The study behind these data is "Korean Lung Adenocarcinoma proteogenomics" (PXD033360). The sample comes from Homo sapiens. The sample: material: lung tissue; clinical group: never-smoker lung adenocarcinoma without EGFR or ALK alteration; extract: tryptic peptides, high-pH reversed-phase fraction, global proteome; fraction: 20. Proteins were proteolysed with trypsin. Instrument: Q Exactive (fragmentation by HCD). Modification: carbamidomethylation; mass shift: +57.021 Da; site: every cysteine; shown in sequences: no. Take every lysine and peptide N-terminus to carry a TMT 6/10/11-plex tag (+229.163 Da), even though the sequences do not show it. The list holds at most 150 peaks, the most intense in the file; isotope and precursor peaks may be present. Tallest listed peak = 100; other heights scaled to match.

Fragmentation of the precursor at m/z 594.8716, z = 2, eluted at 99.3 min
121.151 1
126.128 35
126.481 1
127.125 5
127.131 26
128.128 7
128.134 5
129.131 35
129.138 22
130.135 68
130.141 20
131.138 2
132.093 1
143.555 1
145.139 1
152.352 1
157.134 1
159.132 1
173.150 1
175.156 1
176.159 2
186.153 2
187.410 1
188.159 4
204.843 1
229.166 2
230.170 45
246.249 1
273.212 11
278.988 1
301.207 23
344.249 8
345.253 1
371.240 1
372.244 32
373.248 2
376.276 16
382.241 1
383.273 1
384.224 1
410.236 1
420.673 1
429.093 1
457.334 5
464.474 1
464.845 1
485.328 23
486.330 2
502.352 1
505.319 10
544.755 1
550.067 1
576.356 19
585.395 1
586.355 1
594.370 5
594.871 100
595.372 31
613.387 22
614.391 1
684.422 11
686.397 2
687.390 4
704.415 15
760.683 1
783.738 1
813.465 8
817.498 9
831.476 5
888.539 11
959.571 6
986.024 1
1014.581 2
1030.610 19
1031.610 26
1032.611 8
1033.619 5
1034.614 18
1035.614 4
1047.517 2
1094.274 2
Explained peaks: 594.87 -> prec²⁺ | 130.14 -> reporter | 230.17 -> cleaved tag | 129.13 -> reporter | 126.13 -> reporter | 372.24 -> b2 | 595.37 -> prec²⁺ M+1 | 127.13 -> reporter | 485.33 -> b3 | 301.21 -> b1 | 129.14 -> reporter | 613.39 -> b4 | 130.14 -> reporter | 576.36 -> y3 | 376.28 -> y1 | 704.42 -> y4 | 273.21 -> a1 | 888.54 -> y6 | 684.42 -> b5 | 505.32 -> y2 | 817.50 -> y5 | 344.25 -> a2 | 813.47 -> b6 | 128.13 -> reporter | 128.13 -> reporter | 127.13 -> reporter | 457.33 -> a3 | 687.39 -> y4-NH3 | 686.40 -> y4-H2O | 373.25 -> b2 M+1 | 131.14 -> reporter | 486.33 -> b3 M+1 | 614.39 -> b4 M+1 | 586.36 -> prec-NH3²⁺ | 585.40 -> a4 | 345.25 -> a2 M+1 | 384.22 -> internal AIQA
Call: AAIQAEK, moderate